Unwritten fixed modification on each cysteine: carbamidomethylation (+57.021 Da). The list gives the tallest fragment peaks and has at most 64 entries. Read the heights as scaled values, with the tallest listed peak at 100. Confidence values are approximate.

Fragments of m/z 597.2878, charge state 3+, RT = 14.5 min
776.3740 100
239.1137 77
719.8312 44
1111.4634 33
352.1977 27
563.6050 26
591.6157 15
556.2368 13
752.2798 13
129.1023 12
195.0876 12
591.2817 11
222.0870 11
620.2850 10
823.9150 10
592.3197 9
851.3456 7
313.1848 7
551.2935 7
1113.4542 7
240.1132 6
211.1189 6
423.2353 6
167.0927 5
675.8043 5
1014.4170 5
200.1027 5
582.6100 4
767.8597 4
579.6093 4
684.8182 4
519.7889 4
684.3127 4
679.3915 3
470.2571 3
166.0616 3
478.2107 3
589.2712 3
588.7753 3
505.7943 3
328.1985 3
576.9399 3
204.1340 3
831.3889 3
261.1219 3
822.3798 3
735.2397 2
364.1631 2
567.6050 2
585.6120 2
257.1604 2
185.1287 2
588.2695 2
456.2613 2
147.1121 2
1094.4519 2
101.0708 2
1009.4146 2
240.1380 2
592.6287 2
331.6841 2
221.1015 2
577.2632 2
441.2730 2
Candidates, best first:
1. THIAQKPYVCNNCGK 0.99
Mods: only the fixed ones
Monoisotopic mass: 1788.8400 Da
Precursor error: +0.9 ppm
Matched intensity: 81%
Observed mass: 1788.842 Da
Order not shown by the fragments: C10-N11
Identified fragments:
- 101.0708: imm. Q
- 129.1023: y1-H2O
- 147.1121: y1
- 185.1287: IA internal
- 200.1027: AQ internal
- 204.1340: y2
- 211.1189: a2
- 221.1015: b2-H2O
- 239.1137: b2
- 257.1604: QK internal
- 261.1219: PY internal
- 313.1848: IAQ internal
- 328.1985: AQK internal
- 331.6841: b6-NH3(2+)
- 352.1977: b3
- 364.1631: y3
- 423.2353: b4
- 470.2571: b8(2+)
- 478.2107: y4
- 519.7889: b9(2+)
- 551.2935: b5
- 556.2368: y9(2+)
- 563.6050: y14(3+)
- 591.2817: precursor-H2O(3+)
- 591.6157: precursor-NH3(3+)
- 620.2850: y10(2+)
- 675.8043: y11-NH3(2+)
- 679.3915: b6
- 684.3127: y11(2+)
- 684.8182: y11(2+) M+1
- 719.8312: y12(2+)
- 752.2798: y6
- 767.8597: y13-NH3(2+)
- 776.3740: y13(2+)
- 822.3798: b14(2+)
- 851.3456: y7
- 1014.4170: y8
- 1111.4634: y9

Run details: Sample details: run type: standard. Precursor fragmentation: HCD. Origin: chemical peptide synthesis.